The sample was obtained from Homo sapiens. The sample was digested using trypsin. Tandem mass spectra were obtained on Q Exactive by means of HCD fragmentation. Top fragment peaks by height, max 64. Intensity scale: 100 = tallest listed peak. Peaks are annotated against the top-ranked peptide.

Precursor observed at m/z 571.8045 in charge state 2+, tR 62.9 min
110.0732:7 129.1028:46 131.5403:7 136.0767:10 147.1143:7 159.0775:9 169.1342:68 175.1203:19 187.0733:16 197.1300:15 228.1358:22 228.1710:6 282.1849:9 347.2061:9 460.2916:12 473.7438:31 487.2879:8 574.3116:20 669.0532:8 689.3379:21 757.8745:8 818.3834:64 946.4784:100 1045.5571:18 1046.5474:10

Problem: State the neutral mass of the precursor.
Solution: 1141.594 Da; that is (m/z − 1.00728) times 2.

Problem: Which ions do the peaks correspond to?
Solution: y1 = 175.1203, y4 = 574.3116, y5 = 689.3379, y6 = 818.3834, y7 = 946.4784, y7^2 = 473.7438, y8 = 1045.5571, b2 = 197.1300, a2 = 169.1342, internal VK = 228.1710

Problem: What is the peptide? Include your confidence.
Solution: PVKEDWNVR - 99%